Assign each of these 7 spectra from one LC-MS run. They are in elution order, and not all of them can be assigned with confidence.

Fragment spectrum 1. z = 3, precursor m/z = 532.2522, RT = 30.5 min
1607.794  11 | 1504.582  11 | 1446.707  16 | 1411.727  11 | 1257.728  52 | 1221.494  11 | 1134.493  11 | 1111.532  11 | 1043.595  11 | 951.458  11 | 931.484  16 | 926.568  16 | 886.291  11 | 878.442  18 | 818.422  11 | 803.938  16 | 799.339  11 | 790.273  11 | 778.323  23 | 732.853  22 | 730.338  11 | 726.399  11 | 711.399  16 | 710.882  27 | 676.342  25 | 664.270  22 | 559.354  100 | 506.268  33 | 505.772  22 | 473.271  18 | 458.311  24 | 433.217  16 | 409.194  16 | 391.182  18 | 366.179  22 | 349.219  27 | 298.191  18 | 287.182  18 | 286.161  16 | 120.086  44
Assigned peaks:
y5: 559.354
y8 +NEE: 931.484
b5: 664.270
b6 +N: 778.323
Interpretation: IQDC[+57.0215]FNEEPLTTK (moderate)

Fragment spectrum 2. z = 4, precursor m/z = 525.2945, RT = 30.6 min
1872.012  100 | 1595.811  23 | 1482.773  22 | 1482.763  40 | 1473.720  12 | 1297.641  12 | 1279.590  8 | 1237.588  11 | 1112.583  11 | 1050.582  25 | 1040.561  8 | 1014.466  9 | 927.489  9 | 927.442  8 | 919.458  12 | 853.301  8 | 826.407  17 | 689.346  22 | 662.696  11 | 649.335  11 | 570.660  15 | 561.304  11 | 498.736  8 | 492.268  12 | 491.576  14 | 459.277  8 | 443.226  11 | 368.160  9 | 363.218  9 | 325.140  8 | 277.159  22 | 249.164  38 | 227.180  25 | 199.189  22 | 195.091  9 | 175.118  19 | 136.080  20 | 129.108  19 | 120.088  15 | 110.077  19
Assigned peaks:
y1 +R: 175.118
y5: 689.346
y6 +H: 826.407
y8 +LT: 1040.561
y11 +GEA: 1297.641
y11 2+: 649.335
y13 +GK: 1482.763
y16 +YIL: 1872.012
y16-H2O 2+: 927.489
Interpretation: LLYILGKGEALTHEQKER (high)
Monoisotopic mass: 2097.1582 Da | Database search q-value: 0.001

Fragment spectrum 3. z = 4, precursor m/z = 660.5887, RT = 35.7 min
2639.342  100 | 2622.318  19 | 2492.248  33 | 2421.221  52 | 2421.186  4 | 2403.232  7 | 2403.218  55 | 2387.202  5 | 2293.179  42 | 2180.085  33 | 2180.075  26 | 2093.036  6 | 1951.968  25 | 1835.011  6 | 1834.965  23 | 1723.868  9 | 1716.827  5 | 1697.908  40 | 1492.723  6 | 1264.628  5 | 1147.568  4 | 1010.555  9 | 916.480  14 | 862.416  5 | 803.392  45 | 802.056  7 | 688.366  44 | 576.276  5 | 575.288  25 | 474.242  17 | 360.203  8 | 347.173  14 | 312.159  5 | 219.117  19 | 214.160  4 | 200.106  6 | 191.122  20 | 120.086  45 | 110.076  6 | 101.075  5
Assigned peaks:
y3 +ANR: 360.203
y4 +N: 474.242
y5 +T: 575.288
y6 +L: 688.366
y7 +D: 803.392
y8 +I: 916.480
y15: 1697.908
y16 +H: 1835.011
y18 +EE: 2093.036
y19 +S: 2180.085
y20 +L: 2293.179
y21 +Q: 2421.221
y22 +A: 2492.248
b2 +FA: 219.117
b3 +Q: 347.173
b15: 1723.868
b17 +ID: 1951.968
y21-H2O: 2403.232
precursor: 2639.342
Interpretation: FAQLSEEHGIVRENIIDLTNANR (very high)
Monoisotopic mass: 2638.3463 Da | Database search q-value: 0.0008 | Source protein: Major urinary protein 20 (Mup20, Q5FW60) | Position in protein: 153-175

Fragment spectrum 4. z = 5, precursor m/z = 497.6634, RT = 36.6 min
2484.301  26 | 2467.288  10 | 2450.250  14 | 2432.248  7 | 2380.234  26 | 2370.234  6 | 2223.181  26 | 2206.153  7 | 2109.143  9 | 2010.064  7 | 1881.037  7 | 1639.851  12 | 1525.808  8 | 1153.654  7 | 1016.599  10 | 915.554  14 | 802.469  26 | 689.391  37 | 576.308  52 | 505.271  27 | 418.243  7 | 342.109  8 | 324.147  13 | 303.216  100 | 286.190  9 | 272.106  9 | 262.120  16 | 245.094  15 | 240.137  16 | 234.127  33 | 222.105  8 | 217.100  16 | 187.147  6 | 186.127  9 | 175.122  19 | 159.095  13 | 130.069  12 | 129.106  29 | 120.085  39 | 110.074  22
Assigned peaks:
y1 +R: 175.122
y2 +K: 303.216
y3 +D: 418.243
y4 +S: 505.271
y5 +A: 576.308
y6 +L: 689.391
y7 +I: 802.469
y8 +I: 915.554
y9 +T: 1016.599
y10 +H: 1153.654
y13 +GEW: 1525.808
y14 +N: 1639.851
y16 +KI: 1881.037
y17 +E: 2010.064
y18 +V: 2109.143
y19 +N: 2223.181
y20 +F: 2370.234
b2 +NF: 262.120
y2-NH3: 286.190
y19-NH3: 2206.153
b2-NH3: 245.094
a2: 234.127
precursor: 2484.301
internal WH: 324.147
H immonium: 110.074
Interpretation: NFNVEKINGEWHTIILASDKR (very high)
Monoisotopic mass: 2483.2921 Da | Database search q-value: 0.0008

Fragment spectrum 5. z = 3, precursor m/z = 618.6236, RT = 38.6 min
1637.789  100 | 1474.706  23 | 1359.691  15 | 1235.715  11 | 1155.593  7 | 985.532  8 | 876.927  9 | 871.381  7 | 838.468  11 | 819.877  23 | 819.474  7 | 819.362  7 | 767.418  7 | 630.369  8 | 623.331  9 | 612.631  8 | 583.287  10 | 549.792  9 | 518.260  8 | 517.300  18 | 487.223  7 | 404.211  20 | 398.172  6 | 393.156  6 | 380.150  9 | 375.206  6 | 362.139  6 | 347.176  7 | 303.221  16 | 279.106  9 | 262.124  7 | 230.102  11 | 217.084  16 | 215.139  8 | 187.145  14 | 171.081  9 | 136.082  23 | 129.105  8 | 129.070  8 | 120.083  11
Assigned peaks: no assignments
Interpretation: no peptide assigned

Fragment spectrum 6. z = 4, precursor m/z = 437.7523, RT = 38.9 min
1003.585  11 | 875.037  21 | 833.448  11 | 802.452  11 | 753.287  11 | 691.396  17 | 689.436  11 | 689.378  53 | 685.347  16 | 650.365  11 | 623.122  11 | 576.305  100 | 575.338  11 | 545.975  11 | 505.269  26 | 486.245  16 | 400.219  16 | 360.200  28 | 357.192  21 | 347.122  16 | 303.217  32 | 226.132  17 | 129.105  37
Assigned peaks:
y2 +KR: 303.217
y4 +SD: 505.269
y5 +A: 576.305
y10 2+: 575.338
internal NGKW: 486.245
Interpretation: INGKWFSILLASDKR (high)
Monoisotopic mass: 1746.9781 Da | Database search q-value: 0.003 | Source protein: Major urinary protein 5 (Mup5, P11591) | Position in protein: 33-47

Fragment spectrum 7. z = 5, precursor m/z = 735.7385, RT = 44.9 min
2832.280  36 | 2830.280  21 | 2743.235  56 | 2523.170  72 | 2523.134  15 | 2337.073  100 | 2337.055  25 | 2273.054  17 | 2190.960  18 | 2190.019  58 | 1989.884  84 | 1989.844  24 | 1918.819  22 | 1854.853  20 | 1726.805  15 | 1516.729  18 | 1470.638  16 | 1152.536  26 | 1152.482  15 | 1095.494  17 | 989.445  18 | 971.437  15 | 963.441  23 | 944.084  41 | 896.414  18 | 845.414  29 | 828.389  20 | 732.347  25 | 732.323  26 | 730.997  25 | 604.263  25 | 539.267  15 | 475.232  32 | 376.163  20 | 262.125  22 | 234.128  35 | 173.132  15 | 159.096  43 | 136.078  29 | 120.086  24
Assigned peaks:
y12: 1516.729
y16: 1918.819
y17 +A: 1989.884
y19 +SI: 2190.019
y19 2+: 1095.494
y20 +F: 2337.073
y21 +W: 2523.170
y23 +GY: 2743.235
y24 +S: 2830.280
y24 3+: 944.084
b3 +NFN: 376.163
b4 +V: 475.232
b5 +E: 604.263
b6 +Q: 732.323
b7 +I: 845.414
b10 +SGY: 1152.536
y5-CH4SO: 539.267
y16-CH4SO: 1854.853
b7-NH3: 828.389
a2: 234.128
precursor-NH3 5+: 732.347
Y immonium: 136.078
Interpretation: NFNVEQISGYWFSIAEASDEREKIEEHGSM[+15.9949]R (high)
Monoisotopic mass: 3673.6743 Da | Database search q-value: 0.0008 | Source protein: Major urinary protein 21 (Mup21, Q80YX8) | Position in protein: 28-58

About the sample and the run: The origin of the sample is Mus musculus. The sample: material: urine. The peptides result from digestion with trypsin. MS used: TripleTOF 5600.